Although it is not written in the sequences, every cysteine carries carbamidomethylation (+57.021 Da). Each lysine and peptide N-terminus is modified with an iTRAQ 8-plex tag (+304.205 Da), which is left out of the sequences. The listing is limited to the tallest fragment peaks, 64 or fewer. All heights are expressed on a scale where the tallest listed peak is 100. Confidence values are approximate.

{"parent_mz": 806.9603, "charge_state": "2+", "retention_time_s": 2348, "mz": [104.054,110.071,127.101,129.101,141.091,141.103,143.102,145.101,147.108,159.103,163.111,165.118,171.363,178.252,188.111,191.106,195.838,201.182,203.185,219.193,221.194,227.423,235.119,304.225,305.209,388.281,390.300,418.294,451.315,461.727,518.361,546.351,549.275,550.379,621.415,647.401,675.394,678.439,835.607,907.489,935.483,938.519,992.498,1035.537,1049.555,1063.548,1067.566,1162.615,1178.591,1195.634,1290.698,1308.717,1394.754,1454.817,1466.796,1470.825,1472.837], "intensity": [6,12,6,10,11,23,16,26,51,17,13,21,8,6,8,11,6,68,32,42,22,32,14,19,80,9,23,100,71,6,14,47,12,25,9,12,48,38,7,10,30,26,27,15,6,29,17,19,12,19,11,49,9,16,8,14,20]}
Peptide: LQEMEGAVK (0.99)
PTMs: only the fixed ones
Monoisotopic mass: 1611.9116 Da
Matched intensity: 51%
Organism: Capra hircus
Precursor neutral mass: 1611.906 Da
Assigned peaks: immonium M 104.054; tag ion 305.209; a(1) 390.300; b(1) 418.294; y(1) 451.315; a(2) 518.361; b(2) 546.351; y(2) 550.379; y(3) 621.415; a(3) 647.401; b(3) 675.394; y(4) 678.439; b(5) 935.483; y(6) 938.519; b(6) 992.498; a(7) 1035.537; y(7)-H2O 1049.555; b(7) 1063.548; y(7) 1067.566; b(8) 1162.615; y(8)-NH3 1178.591; y(8) 1195.634

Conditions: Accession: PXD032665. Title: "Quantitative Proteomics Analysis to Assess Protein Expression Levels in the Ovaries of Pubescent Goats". organism=Capra hircus. Sample details: strain: Anhui white goat; material: ovary; itraq mix: prepubertal and pubertal ovaries. The proteins had been digested by trypsin. For these measurements the instrument was Q Exactive HF.